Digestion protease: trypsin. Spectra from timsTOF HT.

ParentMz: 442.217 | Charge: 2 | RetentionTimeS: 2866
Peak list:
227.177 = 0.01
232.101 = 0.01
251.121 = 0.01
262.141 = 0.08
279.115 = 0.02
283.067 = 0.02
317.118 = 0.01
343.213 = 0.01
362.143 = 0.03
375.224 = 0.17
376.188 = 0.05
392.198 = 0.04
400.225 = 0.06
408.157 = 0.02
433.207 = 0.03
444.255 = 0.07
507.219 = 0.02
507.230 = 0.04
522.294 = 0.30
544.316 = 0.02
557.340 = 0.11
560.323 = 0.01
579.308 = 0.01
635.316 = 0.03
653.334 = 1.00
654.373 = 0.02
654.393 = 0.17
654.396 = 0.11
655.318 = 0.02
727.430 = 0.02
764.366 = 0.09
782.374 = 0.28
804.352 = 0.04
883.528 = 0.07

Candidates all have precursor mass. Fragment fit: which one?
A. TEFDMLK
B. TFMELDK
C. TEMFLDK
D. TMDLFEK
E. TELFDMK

The answer is C. Matched ions (b and y): 2 for A, 4 for B, 6 for C, 1 for D and 2 for E.

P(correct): 99%
Interpreted peaks:
m/z 653.334: y(5)
m/z 522.294: y(4)
m/z 782.374: y(6)
m/z 375.224: y(3)
m/z 764.366: y(6)-H2O
m/z 262.141: y(2)
m/z 376.188: FLD internal
m/z 392.198: MFL internal
m/z 507.230: MFLD internal
m/z 635.316: y(5)-H2O
m/z 362.143: b(3)
m/z 433.207: p-H2O^2
m/z 279.115: MF internal
m/z 408.157: EMF internal
m/z 251.121: MF-CO internal